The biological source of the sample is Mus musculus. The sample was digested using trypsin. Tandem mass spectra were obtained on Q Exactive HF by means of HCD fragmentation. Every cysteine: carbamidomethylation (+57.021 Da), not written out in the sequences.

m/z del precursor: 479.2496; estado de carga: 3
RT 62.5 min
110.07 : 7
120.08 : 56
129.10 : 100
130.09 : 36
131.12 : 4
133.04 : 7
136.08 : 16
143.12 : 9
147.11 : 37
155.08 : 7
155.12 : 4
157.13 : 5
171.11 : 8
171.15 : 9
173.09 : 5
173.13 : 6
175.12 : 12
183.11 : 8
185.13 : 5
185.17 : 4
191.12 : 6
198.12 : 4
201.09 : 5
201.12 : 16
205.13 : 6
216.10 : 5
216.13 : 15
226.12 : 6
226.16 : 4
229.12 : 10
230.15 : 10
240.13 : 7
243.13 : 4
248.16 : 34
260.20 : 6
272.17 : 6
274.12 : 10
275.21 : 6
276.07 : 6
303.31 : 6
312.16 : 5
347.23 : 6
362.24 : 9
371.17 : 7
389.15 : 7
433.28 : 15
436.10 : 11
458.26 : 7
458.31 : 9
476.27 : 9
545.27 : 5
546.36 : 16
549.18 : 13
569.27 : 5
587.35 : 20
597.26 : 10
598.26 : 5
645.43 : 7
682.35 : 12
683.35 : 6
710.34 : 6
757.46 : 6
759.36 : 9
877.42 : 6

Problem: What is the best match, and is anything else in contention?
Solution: ICCDLEVLASKK
Probability correct: 99%

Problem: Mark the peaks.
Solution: {"y1": 147.11, "y2": 275.21, "y3": 362.24, "y4": 433.28, "y5": 546.36, "y6": 645.43, "b2": 274.12, "b4": 549.18, "y1-H2O": 129.10, "y1-NH3": 130.09, "internal CDL": 389.15, "internal CCD": 436.10, "Imm-C(cam)": 133.04}

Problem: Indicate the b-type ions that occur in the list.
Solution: b2 and b4.

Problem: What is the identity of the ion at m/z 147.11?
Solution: m/z 147.11 is assigned as y1, that is, the last residue (K), charge 1+.

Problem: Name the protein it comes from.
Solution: Propionyl-CoA carboxylase beta chain, mitochondrial (Pccb, Q99MN9), residues 517 to 528.